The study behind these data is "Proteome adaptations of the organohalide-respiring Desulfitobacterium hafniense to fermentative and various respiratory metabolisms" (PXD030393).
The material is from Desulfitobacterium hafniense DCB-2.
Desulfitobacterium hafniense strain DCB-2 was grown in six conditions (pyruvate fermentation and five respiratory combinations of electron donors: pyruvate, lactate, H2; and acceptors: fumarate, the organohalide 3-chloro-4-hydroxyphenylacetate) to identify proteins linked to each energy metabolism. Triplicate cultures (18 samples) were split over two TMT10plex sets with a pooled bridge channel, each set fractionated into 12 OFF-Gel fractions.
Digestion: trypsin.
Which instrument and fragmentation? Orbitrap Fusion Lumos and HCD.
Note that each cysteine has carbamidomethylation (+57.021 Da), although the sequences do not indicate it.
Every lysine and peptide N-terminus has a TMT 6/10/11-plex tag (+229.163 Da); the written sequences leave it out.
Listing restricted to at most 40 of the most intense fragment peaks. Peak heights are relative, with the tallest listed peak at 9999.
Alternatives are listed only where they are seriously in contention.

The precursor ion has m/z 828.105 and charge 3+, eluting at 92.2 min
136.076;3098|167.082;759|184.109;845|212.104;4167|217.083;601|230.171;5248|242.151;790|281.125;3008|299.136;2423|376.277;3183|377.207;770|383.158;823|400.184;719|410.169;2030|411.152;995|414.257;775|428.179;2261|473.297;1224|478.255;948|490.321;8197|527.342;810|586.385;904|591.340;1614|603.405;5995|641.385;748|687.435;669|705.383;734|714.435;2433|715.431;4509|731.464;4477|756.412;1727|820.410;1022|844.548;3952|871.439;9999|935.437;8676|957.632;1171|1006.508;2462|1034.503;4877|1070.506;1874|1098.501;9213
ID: M(+15.99)TINDDYPNSEIIQLNK, 0.99
Modified residues: oxidation on M1 | Cleavages seen: 13 of 16 | Protein: FAD:protein FMN transferase (Dhaf_1504, B8FP31) | Protein positions: 81-97 | Taxon: Desulfitobacterium hafniense
Peak labels: 871.439 b6-CH4SO, 1098.501 b7, 935.437 b6, 490.321 y2, 603.405 y3, 230.171 cleaved tag, 1034.503 b7-CH4SO, 731.464 y4, 212.104 int. PN, 844.548 y5, 376.277 y1, 136.076 immonium Y, 281.125 int. PNS-H2O, 714.435 y4-NH3, 299.136 int. PNS, 428.179 int. PNSE, 1070.506 a7, 756.412 b5-CH4SO, 591.340 b3, 473.297 y2-NH3, 957.632 y6, 820.410 b5, 478.255 b2, 586.385 y3-NH3, 184.109 int. PN-CO, 527.342 b3-CH4SO, 242.151 int. IQ, 414.257 b2-CH4SO, 377.207 b1, 641.385 b4-CH4SO, 705.383 b4, 217.083 int. SE